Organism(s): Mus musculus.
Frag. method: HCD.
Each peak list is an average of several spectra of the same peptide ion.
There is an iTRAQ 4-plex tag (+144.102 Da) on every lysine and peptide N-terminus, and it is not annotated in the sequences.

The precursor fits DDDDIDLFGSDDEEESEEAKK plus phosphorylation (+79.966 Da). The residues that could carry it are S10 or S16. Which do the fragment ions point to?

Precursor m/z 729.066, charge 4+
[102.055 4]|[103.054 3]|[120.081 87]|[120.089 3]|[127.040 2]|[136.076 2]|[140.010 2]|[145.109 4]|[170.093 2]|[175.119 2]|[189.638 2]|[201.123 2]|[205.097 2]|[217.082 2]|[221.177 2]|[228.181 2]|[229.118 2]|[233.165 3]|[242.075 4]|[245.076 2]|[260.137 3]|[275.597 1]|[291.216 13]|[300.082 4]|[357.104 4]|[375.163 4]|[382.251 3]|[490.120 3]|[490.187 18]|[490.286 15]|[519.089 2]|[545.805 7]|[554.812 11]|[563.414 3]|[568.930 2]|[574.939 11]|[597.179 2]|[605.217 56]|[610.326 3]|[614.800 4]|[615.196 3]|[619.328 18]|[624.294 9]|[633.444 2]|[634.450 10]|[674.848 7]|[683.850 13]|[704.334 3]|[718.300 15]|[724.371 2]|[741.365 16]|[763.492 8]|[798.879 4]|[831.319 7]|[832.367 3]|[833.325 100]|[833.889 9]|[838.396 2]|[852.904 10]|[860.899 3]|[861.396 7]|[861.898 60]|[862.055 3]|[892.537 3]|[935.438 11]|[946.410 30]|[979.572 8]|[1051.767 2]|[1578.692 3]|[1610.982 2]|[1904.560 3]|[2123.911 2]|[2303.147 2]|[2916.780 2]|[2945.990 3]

S10 is the modified position, so the peptide reads DDDDIDLFGS[Phospho]DDEEESEEAKK. Modification at S10 explains y6 2+ at 490.286, y8 2+ at 619.328 and y10 2+ at 741.365; modification at S16 does not.

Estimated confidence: confident, 99%
Explained peaks: b6 833.33 | immonium F 120.08 | y13-H3PO4 2+ 861.90 | b4 605.22 | b7 946.41 | b3 490.19 | y8 2+ 619.33 | y10 2+ 741.37 | b5 718.30 | y6 2+ 490.29 | y9 2+ 683.85 | y1 291.22 | y7 2+ 554.81 | y14-H3PO4 2+ 935.44 | y3 634.45 | y6 979.57 | y4 763.49 | y9-H2O 2+ 674.85 | y7-H2O 2+ 545.81 | immonium E 102.06 | y11 2+ 798.88 | b2 375.16 | whole tag 145.11 | y2 563.41 | y8-H2O 2+ 610.33 | y5 892.54 | b1 260.14 | y4 2+ 382.25 | internal FG 205.10 | internal DI-CO 201.12 | internal ES 217.08 | internal DE 245.08 | internal DI 229.12